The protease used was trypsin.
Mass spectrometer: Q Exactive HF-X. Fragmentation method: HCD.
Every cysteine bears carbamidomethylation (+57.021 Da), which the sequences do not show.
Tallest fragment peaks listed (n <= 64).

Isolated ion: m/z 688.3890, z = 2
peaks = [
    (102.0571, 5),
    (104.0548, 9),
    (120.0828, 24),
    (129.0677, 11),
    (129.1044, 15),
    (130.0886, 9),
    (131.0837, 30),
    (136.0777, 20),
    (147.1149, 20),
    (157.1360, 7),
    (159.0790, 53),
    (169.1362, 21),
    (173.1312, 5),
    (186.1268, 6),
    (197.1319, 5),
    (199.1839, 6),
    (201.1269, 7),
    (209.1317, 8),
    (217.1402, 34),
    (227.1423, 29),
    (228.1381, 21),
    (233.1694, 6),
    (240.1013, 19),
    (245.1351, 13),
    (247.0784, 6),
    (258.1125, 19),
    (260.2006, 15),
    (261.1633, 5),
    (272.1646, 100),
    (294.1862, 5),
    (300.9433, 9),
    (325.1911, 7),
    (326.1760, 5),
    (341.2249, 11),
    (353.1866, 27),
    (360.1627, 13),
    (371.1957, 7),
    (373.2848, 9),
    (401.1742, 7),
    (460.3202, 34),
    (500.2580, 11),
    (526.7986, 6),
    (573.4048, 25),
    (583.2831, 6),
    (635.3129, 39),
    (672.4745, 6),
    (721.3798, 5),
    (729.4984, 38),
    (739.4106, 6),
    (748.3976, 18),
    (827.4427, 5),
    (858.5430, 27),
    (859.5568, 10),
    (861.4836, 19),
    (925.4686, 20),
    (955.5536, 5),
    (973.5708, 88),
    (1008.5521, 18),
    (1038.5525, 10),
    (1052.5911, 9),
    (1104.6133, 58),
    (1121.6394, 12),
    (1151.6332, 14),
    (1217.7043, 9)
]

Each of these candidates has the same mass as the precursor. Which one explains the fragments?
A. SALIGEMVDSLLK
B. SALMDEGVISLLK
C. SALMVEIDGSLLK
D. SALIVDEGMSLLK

Candidate B. Matched b and y ions: 8 for A, 13 for B, 9 for C and 8 for D.

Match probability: 99%
Fragment ions: 147.1149 y1, 260.2006 y2, 373.2848 y3, 460.3202 y4, 573.4048 y5, 672.4745 y6, 729.4984 y7, 858.5430 y8, 973.5708 y9, 1104.6133 y10, 1217.7043 y11, 159.0790 b2, 272.1646 b3, 129.1044 y1-H2O, 130.0886 y1-NH3, 955.5536 y9-H2O, 131.0837 a2, 173.1312 internal IS-CO, 201.1269 internal IS, 217.1402 internal LM-CO, 245.1351 internal LM, 247.0784 internal MD, 360.1627 internal LMD, 401.1742 internal DEGV, 102.0571 E immonium, 104.0548 M immonium